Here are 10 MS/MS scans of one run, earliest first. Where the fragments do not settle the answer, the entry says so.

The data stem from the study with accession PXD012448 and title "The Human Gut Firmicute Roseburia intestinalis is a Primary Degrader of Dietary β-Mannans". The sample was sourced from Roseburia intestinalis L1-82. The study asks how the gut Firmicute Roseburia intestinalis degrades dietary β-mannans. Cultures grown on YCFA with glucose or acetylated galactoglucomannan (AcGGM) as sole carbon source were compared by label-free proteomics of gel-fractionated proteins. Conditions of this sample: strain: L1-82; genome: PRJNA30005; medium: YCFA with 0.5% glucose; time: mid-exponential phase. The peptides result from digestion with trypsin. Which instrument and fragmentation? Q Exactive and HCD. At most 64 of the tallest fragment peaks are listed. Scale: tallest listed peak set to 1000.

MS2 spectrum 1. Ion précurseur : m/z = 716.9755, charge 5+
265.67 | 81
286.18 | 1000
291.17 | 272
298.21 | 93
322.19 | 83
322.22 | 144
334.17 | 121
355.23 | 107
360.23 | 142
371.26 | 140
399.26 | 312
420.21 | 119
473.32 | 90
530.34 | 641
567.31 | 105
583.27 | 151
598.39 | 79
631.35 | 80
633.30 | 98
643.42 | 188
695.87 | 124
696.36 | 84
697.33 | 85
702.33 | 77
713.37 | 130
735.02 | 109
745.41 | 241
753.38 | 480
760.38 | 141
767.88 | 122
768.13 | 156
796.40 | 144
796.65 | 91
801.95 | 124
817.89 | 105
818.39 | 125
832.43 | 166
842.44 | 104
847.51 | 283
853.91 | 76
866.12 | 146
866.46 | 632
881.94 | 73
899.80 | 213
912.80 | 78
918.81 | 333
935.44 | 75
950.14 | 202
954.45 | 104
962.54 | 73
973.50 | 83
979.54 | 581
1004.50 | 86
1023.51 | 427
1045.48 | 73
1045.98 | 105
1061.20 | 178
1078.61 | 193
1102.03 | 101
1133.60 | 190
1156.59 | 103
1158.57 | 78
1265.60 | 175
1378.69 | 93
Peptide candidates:
1. TIAIIGYGSQGHAHALNLKDSGC[Carbamidomethyl]HVIIGLYEGSK picked at isotope +1: medium
2. TIAIIGYGSQGHAHALN[Deamidated]LKDSGC[Carbamidomethyl]HVIIGLYEGSK: very low
3. TIAIIGYGSQ[Deamidated]GHAHALNLKDSGC[Carbamidomethyl]HVIIGLYEGSK: very low
Ions assigned, taking the likeliest candidate: y3+ (291.17), y4+ (420.21), y5+ (583.27), y6+ (696.36), y7+ (753.38), y8+ (866.46), y9+ (979.54), y10+ (1078.61), y14++ (760.38), y15++ (817.89), y16++ (881.94), y27+++ (950.14), y28+++ (1004.50), y29+++ (1023.51), y30+++ (1061.20), b3+ (286.18), b4+ (399.26), a4+ (371.26), parent-NH3^5 (713.37), int(IAI) (298.21), int(HAL) (322.19), int(IGY) (334.17), int(AIIG) (355.23), y15++ 13C (818.39)

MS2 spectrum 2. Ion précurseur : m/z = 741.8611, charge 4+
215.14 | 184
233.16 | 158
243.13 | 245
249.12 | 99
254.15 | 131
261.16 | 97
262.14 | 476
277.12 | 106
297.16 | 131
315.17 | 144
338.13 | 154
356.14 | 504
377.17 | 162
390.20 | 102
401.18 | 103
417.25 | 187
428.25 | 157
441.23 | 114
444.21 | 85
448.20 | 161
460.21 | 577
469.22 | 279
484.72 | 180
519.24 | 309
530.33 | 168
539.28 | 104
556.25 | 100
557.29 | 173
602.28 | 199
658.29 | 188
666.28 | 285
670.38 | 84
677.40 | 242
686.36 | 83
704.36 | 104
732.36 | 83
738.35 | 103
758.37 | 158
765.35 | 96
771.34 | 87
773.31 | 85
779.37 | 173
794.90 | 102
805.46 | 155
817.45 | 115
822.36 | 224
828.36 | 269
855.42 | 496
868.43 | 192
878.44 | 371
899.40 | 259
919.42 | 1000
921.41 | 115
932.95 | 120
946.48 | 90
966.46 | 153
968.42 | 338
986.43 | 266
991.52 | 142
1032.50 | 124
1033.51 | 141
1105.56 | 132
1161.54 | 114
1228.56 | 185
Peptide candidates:
1. MSHISTGGGASLEFLEGKELPGVM[Oxidation]AADDK picked at isotope +1: high
Ions assigned: y2+ (262.14), y3+ (377.17), y4+ (448.20), y5+ (519.24), y6+ (666.28), y7+ (765.35), y8+ (822.36), y9+ (919.42), y9++ (460.21), y10+ (1032.50), y11+ (1161.54), y14++ (738.35), y15++ (794.90), y16++ (868.43), y17++ (932.95), b3+ (356.14), b4+ (469.22), b5+ (556.25), b8+ (771.34), b9+ (828.36), b10+ (899.40), b11+ (986.43), b13+ (1228.56), b19++ (966.46), y6-CH4SO+ (602.28), y8-CH4SO+ (758.37), y9-CH4SO+ (855.42), b3-H2O+ (338.13), b11-H2O+ (968.42), b11-H2O++ (484.72), a4+ (441.23), int(LE-CO) (215.14), int(FL-CO) (233.16), int(LE) (243.13), int(EF-CO) (249.12), int(PGV) (254.15), int(FL) (261.16), int(EF) (277.12), int(EGK-H2O) (297.16), int(EGK) (315.17), int(LEF) (390.20), int(PGVM[Oxidation]) (401.18), int(LEGK) (428.25), int(EGKE) (444.21), y10+ 13C (1033.51)

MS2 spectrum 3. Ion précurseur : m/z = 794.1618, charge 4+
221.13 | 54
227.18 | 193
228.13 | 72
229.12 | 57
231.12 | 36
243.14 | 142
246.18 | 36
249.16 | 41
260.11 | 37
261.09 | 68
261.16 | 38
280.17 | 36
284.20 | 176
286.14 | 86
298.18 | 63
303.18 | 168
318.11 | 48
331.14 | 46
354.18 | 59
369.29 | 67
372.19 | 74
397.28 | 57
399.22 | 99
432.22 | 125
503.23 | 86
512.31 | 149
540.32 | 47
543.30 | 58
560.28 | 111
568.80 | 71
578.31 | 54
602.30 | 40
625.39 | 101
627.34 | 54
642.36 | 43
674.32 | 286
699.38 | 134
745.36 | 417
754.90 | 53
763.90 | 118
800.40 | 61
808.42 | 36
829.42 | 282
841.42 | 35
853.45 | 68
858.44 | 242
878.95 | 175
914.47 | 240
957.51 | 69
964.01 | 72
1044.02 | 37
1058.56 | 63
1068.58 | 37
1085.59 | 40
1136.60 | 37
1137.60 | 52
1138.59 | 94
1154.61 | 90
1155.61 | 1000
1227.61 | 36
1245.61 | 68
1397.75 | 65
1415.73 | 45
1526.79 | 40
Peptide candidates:
1. IIGIDLGTTNSC[Carbamidomethyl]VAVMEGGKPTVIANQEGAR picked at isotope +2: high
Ions assigned: y3+ (303.18), y4+ (432.22), y5+ (560.28), y6+ (674.32), y7+ (745.36), y8+ (858.44), y9+ (957.51), y10+ (1058.56), y11+ (1155.61), y11++ (578.31), y12++ (642.36), y14+ (1397.75), y14++ (699.38), y15+ (1526.79), y15++ (763.90), y16++ (829.42), y17++ (878.95), y18++ (914.47), y19++ (964.01), y20++ (1044.02), b2+ (227.18), b3+ (284.20), b4+ (397.28), b5+ (512.31), b6+ (625.39), b11+ (1085.59), b12+ (1245.61), b14+ (1415.73), y8-NH3+ (841.42), y11-H2O+ (1137.60), y11-NH3+ (1138.59), y15-H2O++ (754.90), b12-H2O+ (1227.61), a4+ (369.29), int(ID) (229.12), int(VM) (231.12), int(GGK) (243.14), int(C[Carbamidomethyl]V) (260.11), int(ME) (261.09), int(PTV-H2O) (280.17), int(GID) (286.14), int(PTV) (298.18), int(MEG) (318.11), int(C[Carbamidomethyl]VA) (331.14), int(EGGK) (372.19), int(IGID) (399.22)

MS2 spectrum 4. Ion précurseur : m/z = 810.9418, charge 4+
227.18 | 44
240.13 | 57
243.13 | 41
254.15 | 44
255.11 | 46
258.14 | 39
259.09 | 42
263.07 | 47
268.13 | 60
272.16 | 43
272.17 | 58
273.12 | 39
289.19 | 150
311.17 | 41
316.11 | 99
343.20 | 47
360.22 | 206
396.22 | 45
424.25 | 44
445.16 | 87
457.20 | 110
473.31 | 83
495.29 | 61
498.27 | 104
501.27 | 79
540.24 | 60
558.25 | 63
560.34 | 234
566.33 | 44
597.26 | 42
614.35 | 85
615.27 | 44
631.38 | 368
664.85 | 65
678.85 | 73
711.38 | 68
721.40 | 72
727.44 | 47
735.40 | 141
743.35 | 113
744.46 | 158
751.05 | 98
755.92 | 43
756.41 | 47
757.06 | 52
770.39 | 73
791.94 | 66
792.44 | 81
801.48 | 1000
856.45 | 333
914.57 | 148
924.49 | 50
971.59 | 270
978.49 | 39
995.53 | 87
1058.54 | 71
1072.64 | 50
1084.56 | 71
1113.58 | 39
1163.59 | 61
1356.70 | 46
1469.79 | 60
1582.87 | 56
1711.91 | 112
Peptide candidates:
1. DAEEKGLLKEGSVIIEPTSGNTGIGLASIAAAK picked at isotope +1: high
Ions assigned: y3+ (289.19), y4+ (360.22), y5+ (473.31), y6+ (560.34), y7+ (631.38), y8+ (744.46), y9+ (801.48), y10+ (914.57), y11+ (971.59), y12+ (1072.64), b3+ (316.11), b4+ (445.16), b7+ (743.35), b10+ (1113.58), b13+ (1356.70), b13++ (678.85), b14+ (1469.79), b14++ (735.40), b15+ (1582.87), b15++ (791.94), b16+ (1711.91), b21++ (1084.56), b22+++ (757.06), b23++ (1163.59), y3-NH3+ (272.16), y4-NH3+ (343.20), y7-NH3+ (614.35), y8-NH3+ (727.44), y17-H2O++ (755.92), y17-NH3++ (756.41), int(LL) (227.18), int(EK-H2O) (240.13), int(IE) (243.13), int(GNT-H2O) (255.11), int(EK) (258.14), int(EE) (259.09), int(GNT) (273.12), int(PTSGN) (457.20), int(PTSGNT) (558.25), b15++ 13C (792.44)

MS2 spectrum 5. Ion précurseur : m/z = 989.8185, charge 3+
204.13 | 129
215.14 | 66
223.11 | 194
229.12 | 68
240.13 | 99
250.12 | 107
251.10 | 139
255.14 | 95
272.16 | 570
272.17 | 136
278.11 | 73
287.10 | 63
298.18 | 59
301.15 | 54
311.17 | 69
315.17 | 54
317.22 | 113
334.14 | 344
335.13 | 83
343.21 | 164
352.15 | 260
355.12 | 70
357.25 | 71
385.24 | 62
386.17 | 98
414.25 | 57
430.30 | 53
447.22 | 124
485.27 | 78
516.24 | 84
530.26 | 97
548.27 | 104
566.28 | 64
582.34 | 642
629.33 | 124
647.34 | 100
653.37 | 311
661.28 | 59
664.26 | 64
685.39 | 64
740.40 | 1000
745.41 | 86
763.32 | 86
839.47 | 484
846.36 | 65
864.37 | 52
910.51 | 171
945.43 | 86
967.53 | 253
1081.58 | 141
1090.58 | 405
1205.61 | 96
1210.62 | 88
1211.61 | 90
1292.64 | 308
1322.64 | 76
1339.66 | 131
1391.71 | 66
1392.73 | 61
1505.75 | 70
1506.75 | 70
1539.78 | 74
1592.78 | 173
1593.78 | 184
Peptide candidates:
1. SYTITVN[Deamidated]GNVYDVTVEENGAVSAPAAAPR picked at isotope +1: medium
2. SYTITVNGN[Deamidated]VYDVTVEENGAVSAPAAAPR picked at isotope +1: very low
Ions assigned, taking the likeliest candidate: y2+ (272.17), y3+ (343.21), y4+ (414.25), y6+ (582.34), y7+ (653.37), y8+ (740.40), y9+ (839.47), y10+ (910.51), y11+ (967.53), y12+ (1081.58), y13+ (1210.62), y14+ (1339.66), y16+ (1539.78), b2+ (251.10), b3+ (352.15), b5+ (566.28), y2-NH3+ (255.14), y14-NH3+ (1322.64), b3-H2O+ (334.14), b4-H2O+ (447.22), b5-H2O+ (548.27), b6-H2O+ (647.34), a2+ (223.11), int(TI) (215.14), int(VE) (229.12), int(APA) (240.13), int(N[Deamidated]GN) (287.10), int(APAA) (311.17), int(GAVS) (315.17), int(VN[Deamidated]GN) (386.17), y13+ 13C (1211.61)

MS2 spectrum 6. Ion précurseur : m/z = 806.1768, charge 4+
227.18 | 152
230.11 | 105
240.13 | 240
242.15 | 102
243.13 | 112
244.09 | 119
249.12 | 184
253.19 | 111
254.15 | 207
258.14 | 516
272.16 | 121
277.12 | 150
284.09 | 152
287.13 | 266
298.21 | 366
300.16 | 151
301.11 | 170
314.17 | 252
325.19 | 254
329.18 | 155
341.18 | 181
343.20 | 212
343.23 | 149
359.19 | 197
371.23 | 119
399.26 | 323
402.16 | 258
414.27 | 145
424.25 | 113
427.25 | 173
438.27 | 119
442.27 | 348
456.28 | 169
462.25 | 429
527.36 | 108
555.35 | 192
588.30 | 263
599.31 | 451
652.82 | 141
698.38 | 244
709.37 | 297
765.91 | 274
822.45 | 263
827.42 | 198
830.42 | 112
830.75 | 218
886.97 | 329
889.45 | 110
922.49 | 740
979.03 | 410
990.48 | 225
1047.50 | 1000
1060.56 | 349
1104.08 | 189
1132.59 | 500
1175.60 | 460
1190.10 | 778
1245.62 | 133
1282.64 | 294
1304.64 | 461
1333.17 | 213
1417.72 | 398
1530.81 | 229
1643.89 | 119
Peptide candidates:
1. ALITGVTGQDGSYLAELLLEKGYEVHGMVR picked at isotope +2: high
Ions assigned: y4+ (462.25), y5+ (599.31), y5++ (300.16), y6+ (698.38), y7+ (827.42), y8+ (990.48), y9+ (1047.50), y10+ (1175.60), y10++ (588.30), y11+ (1304.64), y11++ (652.82), y12+ (1417.72), y12++ (709.37), y13+ (1530.81), y13++ (765.91), y14+ (1643.89), y14++ (822.45), y15++ (886.97), y16++ (922.49), y17++ (979.03), y18++ (1060.56), y19++ (1104.08), y20++ (1132.59), y21++ (1190.10), y23++ (1282.64), y24++ (1333.17), b3+ (298.21), b4+ (399.26), b5+ (456.28), b6+ (555.35), y6-NH3++ (341.18), b5-H2O+ (438.27), a6+ (527.36), int(LI) (227.18), int(EK-H2O) (240.13), int(EL) (243.13), int(QD) (244.09), int(ITG-H2O) (254.15), int(EK) (258.14), int(ITG) (272.16), int(TGQ) (287.13), int(GQD) (301.11), int(LAE) (314.17), int(TGVT) (359.19), int(LEK) (371.23), int(TGQD) (402.16), int(LAEL) (427.25)

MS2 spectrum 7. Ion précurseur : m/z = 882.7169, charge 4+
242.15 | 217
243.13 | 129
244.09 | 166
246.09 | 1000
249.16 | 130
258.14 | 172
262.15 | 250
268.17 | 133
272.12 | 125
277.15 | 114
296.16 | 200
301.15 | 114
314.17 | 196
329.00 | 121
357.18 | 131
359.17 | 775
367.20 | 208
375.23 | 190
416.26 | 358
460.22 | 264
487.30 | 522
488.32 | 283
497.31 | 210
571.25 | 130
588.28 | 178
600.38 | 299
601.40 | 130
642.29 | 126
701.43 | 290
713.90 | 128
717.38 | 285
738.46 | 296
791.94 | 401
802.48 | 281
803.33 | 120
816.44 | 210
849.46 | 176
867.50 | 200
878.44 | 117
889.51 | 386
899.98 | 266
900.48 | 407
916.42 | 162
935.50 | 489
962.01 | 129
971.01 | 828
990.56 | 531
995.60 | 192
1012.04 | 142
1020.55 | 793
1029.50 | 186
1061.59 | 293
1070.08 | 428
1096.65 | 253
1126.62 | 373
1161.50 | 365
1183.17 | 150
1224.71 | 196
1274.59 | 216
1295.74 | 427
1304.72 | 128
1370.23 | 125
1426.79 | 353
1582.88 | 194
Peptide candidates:
1. NMITGAAQMDGAILVVAATDGVMAQTKEHILLSR picked at isotope +2: high
Ions assigned: y2+ (262.15), y3+ (375.23), y4+ (488.32), y5+ (601.40), y6+ (738.46), y7+ (867.50), y8+ (995.60), y9+ (1096.65), y10+ (1224.71), y11+ (1295.74), y12+ (1426.79), y12++ (713.90), y14+ (1582.88), y14++ (791.94), y15++ (849.46), y16++ (899.98), y17++ (935.50), y18++ (971.01), y19++ (1020.55), y20++ (1070.08), y21++ (1126.62), y22++ (1183.17), y25++ (1304.72), y26++ (1370.23), b2+ (246.09), b3+ (359.17), b4+ (460.22), b6+ (588.28), b12+ (1161.50), b13+ (1274.59), y18-H2O++ (962.01), y19-NH3++ (1012.04), b6-NH3+ (571.25), b7-NH3+ (642.29), int(GAI) (242.15), int(DGA) (244.09), int(KE) (258.14), int(DGV) (272.12), int(AQT) (301.15), int(DGAI) (357.18), y16++ 13C (900.48)

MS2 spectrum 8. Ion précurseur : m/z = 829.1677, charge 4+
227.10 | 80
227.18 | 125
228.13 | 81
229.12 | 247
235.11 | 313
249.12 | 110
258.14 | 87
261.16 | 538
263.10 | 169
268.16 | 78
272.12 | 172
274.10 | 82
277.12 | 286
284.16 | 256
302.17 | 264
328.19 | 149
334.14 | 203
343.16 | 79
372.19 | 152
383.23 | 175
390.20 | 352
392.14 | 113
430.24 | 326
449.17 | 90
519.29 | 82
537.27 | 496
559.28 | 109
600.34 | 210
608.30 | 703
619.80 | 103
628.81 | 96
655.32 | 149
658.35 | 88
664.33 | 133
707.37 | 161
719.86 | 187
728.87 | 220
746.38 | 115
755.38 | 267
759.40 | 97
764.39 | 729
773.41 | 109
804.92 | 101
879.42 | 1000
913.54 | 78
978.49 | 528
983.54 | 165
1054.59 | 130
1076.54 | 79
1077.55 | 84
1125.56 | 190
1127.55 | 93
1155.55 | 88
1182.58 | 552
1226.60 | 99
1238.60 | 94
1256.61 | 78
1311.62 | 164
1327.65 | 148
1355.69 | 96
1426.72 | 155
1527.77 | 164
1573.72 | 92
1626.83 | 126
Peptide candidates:
1. TVTVTDRPIAEGDTAVIDFEGFVDGVAFEGGK picked at isotope +1: high
Ions assigned: y3+ (261.16), y4+ (390.20), y5+ (537.27), y6+ (608.30), y7+ (707.37), y8+ (764.39), y9+ (879.42), y10+ (978.49), y11+ (1125.56), y12+ (1182.58), y13+ (1311.62), y15+ (1573.72), b3+ (302.17), b7+ (773.41), b9+ (983.54), b10+ (1054.59), b13+ (1355.69), b14++ (728.87), b15+ (1527.77), b16+ (1626.83), y4-H2O+ (372.19), y8-H2O+ (746.38), b3-H2O+ (284.16), b4-H2O+ (383.23), b14-H2O++ (719.86), b15-H2O++ (755.38), b16-H2O++ (804.92), int(GVA) (228.13), int(ID) (229.12), int(DF-CO) (235.11), int(FE-CO) (249.12), int(DF) (263.10), int(VDG) (272.12), int(GDT) (274.10), int(FE) (277.12), int(VID) (328.19), int(FEG) (334.14), int(DGVA) (343.16), int(DFE) (392.14), int(DFEG) (449.17)

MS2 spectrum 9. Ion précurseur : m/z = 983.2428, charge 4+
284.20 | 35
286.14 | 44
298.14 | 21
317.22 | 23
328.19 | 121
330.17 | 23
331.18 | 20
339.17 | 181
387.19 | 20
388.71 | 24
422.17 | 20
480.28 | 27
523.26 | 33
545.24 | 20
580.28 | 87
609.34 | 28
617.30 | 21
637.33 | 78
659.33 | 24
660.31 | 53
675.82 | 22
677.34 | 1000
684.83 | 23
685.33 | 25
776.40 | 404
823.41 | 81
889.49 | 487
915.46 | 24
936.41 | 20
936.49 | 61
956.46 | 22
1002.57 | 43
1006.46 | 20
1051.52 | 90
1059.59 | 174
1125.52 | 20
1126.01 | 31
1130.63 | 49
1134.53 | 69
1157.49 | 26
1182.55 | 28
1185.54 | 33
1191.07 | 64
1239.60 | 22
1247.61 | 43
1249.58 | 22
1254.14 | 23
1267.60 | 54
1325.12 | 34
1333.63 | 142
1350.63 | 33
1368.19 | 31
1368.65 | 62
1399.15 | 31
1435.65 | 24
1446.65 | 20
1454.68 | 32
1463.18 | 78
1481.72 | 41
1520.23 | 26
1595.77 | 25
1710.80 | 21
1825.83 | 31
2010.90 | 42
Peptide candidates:
1. ATVDLHWIDSETLNDDNAKELLGDMAGIIVPGGFGSR picked at isotope +3: high
Ions assigned: y5+ (523.26), y6+ (580.28), y7+ (677.34), y7++ (339.17), y8+ (776.40), y8++ (388.71), y9+ (889.49), y10+ (1002.57), y11+ (1059.59), y12+ (1130.63), b4+ (387.19), b6+ (637.33), b7+ (823.41), b8+ (936.49), b9+ (1051.52), b11+ (1267.60), b12+ (1368.65), b12++ (684.83), b13+ (1481.72), b14+ (1595.77), b15+ (1710.80), b16+ (1825.83), b18+ (2010.90), b20++ (1134.53), b21++ (1191.07), b22++ (1247.61), b24++ (1333.63), b25++ (1399.15), b27++ (1463.18), y7-H2O+ (659.33), y7-NH3+ (660.31), y7-H2O++ (330.17), b11-H2O+ (1249.58), b12-H2O+ (1350.63), b12-H2O++ (675.82), b20-H2O++ (1125.52), b20-NH3++ (1126.01), b21-NH3++ (1182.55), b24-NH3++ (1325.12), a6+ (609.34), a11+ (1239.60), int(LLG) (284.20), int(LGD) (286.14), int(VDL) (328.19), b12++ 13C (685.33)

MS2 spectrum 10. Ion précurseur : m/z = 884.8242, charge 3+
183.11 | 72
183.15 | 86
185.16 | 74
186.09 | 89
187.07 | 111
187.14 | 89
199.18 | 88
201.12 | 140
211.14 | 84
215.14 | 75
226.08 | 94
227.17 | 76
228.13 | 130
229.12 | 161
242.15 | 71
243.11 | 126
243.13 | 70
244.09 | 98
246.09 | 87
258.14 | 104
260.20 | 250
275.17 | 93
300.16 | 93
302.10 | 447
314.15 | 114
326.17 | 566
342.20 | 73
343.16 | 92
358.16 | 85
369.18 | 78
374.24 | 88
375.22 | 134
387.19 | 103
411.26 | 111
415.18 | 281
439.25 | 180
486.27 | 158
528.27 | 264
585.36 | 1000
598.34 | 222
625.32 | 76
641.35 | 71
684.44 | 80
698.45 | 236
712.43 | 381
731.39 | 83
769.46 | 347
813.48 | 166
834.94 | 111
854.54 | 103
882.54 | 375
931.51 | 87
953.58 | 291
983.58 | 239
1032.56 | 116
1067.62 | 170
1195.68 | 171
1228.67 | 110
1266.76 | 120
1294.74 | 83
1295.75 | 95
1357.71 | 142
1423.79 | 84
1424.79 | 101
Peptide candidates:
1. TRIDLIGLANQVENMVADIPLDIK picked at isotope +1: high
Ions assigned: y2+ (260.20), y3+ (375.22), y5+ (585.36), y6+ (698.45), y7+ (813.48), y9+ (983.58), y11+ (1228.67), y12+ (1357.71), b4+ (486.27), b6+ (712.43), b7+ (769.46), b8+ (882.54), b9+ (953.58), b10+ (1067.62), b11+ (1195.68), b11++ (598.34), b12+ (1294.74), b13+ (1423.79), b15++ (834.94), a6+ (684.44), a8+ (854.54), a12+ (1266.76), int(IP-CO) (183.15), int(AN) (186.09), int(AD) (187.07), int(LI-CO) (199.18), int(ID-CO) (201.12), int(IP) (211.14), int(EN-H2O) (226.08), int(LI) (227.17), int(QV) (228.13), int(ID) (229.12), int(GLA) (242.15), int(NQ) (243.11), int(EN) (244.09), int(NM) (246.09), int(ADI) (300.16), int(ANQ) (314.15), int(DIP) (326.17), int(IDL) (342.20), int(VEN) (343.16), int(DIPL) (439.25), b12+ 13C (1295.75), b13+ 13C (1424.79)